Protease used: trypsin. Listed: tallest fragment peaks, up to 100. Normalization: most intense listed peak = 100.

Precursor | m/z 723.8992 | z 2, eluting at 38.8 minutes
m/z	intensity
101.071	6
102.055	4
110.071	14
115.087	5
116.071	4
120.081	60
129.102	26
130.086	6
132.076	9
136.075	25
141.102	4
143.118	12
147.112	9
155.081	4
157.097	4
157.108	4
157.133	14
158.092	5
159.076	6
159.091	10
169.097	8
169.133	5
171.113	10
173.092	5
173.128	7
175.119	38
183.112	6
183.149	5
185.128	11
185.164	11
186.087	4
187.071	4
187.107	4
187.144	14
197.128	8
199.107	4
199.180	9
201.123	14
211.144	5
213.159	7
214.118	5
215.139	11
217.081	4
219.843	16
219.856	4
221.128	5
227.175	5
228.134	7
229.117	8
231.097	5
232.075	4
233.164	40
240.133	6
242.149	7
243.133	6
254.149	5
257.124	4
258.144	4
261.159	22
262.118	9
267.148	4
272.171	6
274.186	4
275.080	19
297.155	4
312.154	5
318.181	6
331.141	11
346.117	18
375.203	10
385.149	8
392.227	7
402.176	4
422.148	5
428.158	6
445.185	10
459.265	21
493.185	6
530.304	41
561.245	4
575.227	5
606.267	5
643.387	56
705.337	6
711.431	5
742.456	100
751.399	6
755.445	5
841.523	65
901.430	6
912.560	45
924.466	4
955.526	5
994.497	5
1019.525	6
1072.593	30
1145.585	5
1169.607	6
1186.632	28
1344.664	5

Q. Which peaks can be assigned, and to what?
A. Imm-F at 120.081 | AV-CO internal at 143.118 | y1-H2O at 157.108 | IA-CO internal at 157.133 | y1-NH3 at 158.092 | AV internal at 171.113 | y1 at 175.119 | IA internal at 185.128 | VI-CO internal at 185.164 | AGG internal at 186.087 | VI internal at 213.159 | GAV internal at 228.134 | C(+57.02)A internal at 232.075 | a2 at 233.164 | IAG internal at 242.149 | AGGA internal at 257.124 | b2 at 261.159 | FN internal at 262.118 | y2 at 274.186 | NC(+57.02) internal at 275.080 | C(+57.02)AV internal at 331.141 | NC(+57.02)A internal at 346.117 | b3 at 375.203 | FNC(+57.02) internal at 422.148 | NC(+57.02)AV internal at 445.185 | y5 at 459.265 | FNC(+57.02)A internal at 493.185 | y6 at 530.304 | b5 at 606.267 | y7 at 643.387 | b6 at 705.337 | y8 at 742.456 | y9 at 841.523 | y10 at 912.560 | y11 at 1072.593 | y12-NH3 at 1169.607 | y12 at 1186.632

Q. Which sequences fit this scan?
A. LFNC(+57.02)AVVIAGGAVR, near certain

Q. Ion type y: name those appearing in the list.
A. y1, y2, y5, y6, y7, y8, y9, y10, y11 and y12.